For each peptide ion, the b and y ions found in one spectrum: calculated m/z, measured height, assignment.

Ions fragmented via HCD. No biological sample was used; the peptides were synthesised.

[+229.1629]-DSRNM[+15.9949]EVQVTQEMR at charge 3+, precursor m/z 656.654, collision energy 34
175.119,71 = y1
294.669,29 = b3++
306.159,100 = y2
345.197,86 = b1
351.690,14 = b4++
603.293,14 = b8++
652.827,14 = b9++
664.308,29 = y5
763.377,14 = y6
812.383,14 = y13++
831.901,14 = b12++
891.435,29 = y7
897.422,14 = b13++

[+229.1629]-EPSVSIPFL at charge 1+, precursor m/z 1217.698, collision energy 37
279.170,6 = y2
359.213,100 = b1
376.223,9 = y3
456.266,11 = b2
543.298,32 = b3
642.366,45 = b4
729.398,93 = b5
842.482,10 = b6

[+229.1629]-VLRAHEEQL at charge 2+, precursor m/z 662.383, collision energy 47
132.102,10 = y1
329.239,100 = b1
403.764,33 = b5++
442.323,45 = b2
468.285,45 = b6++
532.806,43 = b7++
596.835,7 = b8++
598.424,24 = b3
655.305,14 = y5
669.461,12 = b4
806.520,7 = b5
995.527,10 = y8

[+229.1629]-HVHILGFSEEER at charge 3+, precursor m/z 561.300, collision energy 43
175.119,27 = y1
184.118,1 = b1++
302.182,45 = b3++
304.162,20 = y2
358.724,4 = b4++
367.229,88 = b1
433.204,8 = y3
466.298,100 = b2
562.247,4 = y4
603.356,27 = b3
649.279,9 = y5
796.347,5 = y6
853.369,29 = y7
966.453,23 = y8
1079.537,4 = y9

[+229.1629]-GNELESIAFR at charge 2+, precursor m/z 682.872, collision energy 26
175.119,100 = y1
287.192,17 = b1
322.187,15 = y2
393.224,12 = y3
401.235,12 = b2
506.309,5 = y4
530.277,56 = b3
593.341,89 = y5
643.361,29 = b4
722.383,17 = y6
772.404,94 = b5
835.467,55 = y7
859.436,64 = b6
964.510,11 = y8
972.520,52 = b7
1043.557,89 = b8
1078.553,16 = y9
1190.625,51 = b9

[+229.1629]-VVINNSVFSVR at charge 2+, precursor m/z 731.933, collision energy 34
175.119,63 = y1
274.187,4 = y2
329.239,100 = b1
361.219,12 = y3
428.307,58 = b2
508.288,5 = y4
541.391,27 = b3
607.356,6 = y5
655.434,16 = b4
694.388,10 = y6
769.477,9 = b5
808.431,11 = y7
856.509,21 = b6
922.474,27 = y8
955.577,27 = b7
1035.558,36 = y9
1102.646,12 = b8
1134.627,60 = y10
1189.678,5 = b9
1288.746,6 = b10

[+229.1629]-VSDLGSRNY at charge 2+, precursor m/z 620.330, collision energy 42
182.081,4 = y1
296.124,4 = y2
329.239,19 = b1
416.271,8 = b2
452.225,3 = y3
472.772,11 = b7++
529.793,5 = b8++
531.298,100 = b3
596.279,6 = y5
644.382,16 = b4
701.403,26 = b5
709.363,58 = y6
788.435,12 = b6
824.390,3 = y7
911.422,12 = y8

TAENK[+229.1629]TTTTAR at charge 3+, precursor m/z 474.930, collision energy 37
173.092,63 = b2
175.119,35 = y1
246.156,6 = y2
302.135,5 = b3
347.204,12 = y3
448.251,49 = y4
504.306,31 = y7++
549.299,55 = y5
561.327,69 = y8++
625.849,100 = y9++
650.347,65 = y6
661.367,29 = y10++
773.435,3 = b5
1076.578,7 = b8